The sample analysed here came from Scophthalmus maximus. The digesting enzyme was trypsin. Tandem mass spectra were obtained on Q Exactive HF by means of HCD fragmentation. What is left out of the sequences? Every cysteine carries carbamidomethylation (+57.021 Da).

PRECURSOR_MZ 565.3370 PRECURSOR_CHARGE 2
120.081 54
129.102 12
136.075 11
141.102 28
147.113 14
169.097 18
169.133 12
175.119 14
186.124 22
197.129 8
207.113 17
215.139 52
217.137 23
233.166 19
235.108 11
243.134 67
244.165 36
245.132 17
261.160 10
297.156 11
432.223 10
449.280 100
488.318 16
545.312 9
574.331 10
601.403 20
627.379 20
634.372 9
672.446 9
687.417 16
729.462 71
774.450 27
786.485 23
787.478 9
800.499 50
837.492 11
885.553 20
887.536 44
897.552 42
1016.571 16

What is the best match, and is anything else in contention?
1) IELFANVVPK, very high, 99%

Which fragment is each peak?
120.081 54 immonium F
129.102 12 y1-H2O
136.075 11 ?
141.102 28 ?
147.113 14 y1
169.097 18 ?
169.133 12 ?
175.119 14 ?
186.124 22 ?
197.129 8 ?
207.113 17 ?
215.139 52 a2
217.137 23 ?
233.166 19 ?
235.108 11 ?
243.134 67 b2
244.165 36 y2
245.132 17 ?
261.160 10 ?
297.156 11 ?
432.223 10 internal FANV
449.280 100 ?
488.318 16 ?
545.312 9 ?
574.331 10 ?
601.403 20 ?
627.379 20 y6
634.372 9 ?
672.446 9 ?
687.417 16 ?
729.462 71 ?
774.450 27 y7
786.485 23 ?
787.478 9 ?
800.499 50 ?
837.492 11 ?
885.553 20 ?
887.536 44 y8
897.552 42 ?
1016.571 16 y9
Probable co-eluting peptide: FSPAGAILSIR/2 at m/z 566.33, with y1 175.119, b2 235.108, y4 488.318, y5 601.403, y7 729.462, y8 800.499, y9 897.552